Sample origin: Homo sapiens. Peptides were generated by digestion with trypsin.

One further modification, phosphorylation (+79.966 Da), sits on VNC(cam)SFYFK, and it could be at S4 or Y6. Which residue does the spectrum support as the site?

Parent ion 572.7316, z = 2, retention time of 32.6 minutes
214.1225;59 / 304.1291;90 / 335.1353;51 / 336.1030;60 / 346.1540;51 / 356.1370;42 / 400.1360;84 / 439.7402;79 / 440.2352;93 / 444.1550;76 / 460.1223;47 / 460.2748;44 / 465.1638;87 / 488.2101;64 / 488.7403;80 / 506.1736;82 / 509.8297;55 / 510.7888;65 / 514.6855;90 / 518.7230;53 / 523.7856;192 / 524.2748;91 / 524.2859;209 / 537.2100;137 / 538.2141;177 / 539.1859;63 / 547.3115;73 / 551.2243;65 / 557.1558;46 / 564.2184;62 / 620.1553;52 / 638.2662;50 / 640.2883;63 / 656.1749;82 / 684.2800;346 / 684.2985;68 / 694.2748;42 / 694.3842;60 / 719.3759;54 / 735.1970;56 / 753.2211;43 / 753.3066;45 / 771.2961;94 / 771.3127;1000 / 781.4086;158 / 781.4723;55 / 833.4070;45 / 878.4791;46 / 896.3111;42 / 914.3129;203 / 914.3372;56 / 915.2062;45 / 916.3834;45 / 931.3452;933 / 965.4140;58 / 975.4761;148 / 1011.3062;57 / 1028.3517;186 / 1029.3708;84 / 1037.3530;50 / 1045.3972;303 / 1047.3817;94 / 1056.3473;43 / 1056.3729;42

VNC(cam)SFY(ph)FK, modified at Y6. There is a fit between y3 at 537.2100 and y4 at 684.2800 and Y6, and none between y3 at 537.2100 and y4 at 684.2800 and S4.

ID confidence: 99%
Annotated peaks: y5 at 771.3127, y6 at 931.3452, y4 at 684.2800, y7 at 1045.3972, y6-NH3 at 914.3129, y7-NH3 at 1028.3517, y3 at 537.2100, y7-NH3++ at 514.6855, b4-NH3 at 444.1550, parent-NH3++ at 564.2184, b2 at 214.1225, a3 at 346.1540, y5-H2O at 753.3066, b3-H2O at 356.1370